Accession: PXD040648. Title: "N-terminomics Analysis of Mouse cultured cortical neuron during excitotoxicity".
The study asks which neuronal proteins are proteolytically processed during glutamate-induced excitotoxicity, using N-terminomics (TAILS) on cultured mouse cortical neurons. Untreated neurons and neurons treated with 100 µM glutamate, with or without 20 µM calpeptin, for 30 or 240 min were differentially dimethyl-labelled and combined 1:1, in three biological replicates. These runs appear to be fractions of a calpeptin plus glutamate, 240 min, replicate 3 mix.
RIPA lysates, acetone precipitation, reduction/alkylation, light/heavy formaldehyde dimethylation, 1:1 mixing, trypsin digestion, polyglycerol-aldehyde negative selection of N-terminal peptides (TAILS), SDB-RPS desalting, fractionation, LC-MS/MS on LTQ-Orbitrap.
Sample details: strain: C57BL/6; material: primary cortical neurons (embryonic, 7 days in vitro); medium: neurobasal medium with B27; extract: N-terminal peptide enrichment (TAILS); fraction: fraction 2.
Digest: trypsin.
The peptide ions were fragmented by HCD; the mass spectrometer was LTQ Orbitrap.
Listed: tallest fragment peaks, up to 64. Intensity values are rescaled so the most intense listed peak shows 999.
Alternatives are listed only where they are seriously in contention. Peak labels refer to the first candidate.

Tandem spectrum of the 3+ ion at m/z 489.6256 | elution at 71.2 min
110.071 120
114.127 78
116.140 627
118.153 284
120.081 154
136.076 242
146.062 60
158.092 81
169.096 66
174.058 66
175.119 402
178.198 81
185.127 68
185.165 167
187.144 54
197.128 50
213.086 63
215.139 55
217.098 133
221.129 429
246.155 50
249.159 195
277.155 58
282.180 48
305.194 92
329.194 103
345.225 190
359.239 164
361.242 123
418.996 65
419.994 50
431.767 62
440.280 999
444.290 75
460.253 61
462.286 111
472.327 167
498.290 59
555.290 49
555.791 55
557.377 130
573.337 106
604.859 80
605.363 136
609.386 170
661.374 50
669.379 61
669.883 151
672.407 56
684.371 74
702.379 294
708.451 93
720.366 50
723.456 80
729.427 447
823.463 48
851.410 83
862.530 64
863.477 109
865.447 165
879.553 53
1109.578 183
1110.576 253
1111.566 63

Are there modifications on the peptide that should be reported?
Yes (a deuterated dimethyl label on the N-terminus).

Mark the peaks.
110.071 (H immonium) | 118.153 (a1) | 158.092 (y1-NH3) | 175.119 (y1) | 246.155 (y2) | 305.194 (y5++) | 359.239 (y3) | 472.327 (y4) | 555.290 (y10++) | 555.791 (y10++ iso1) | 609.386 (y5) | 661.374 (y12++) | 708.451 (y6) | 823.463 (y7) | 1109.578 (y10) | 1110.576 (y10 iso1)

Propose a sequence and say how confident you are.
[Dimethyl:2H(4)]-LLVGNDDVHIIAR (highly likely, 90%)

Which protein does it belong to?
E3 ubiquitin-protein ligase HUWE1 (Huwe1, Q7TMY8), residues 2606 to 2618.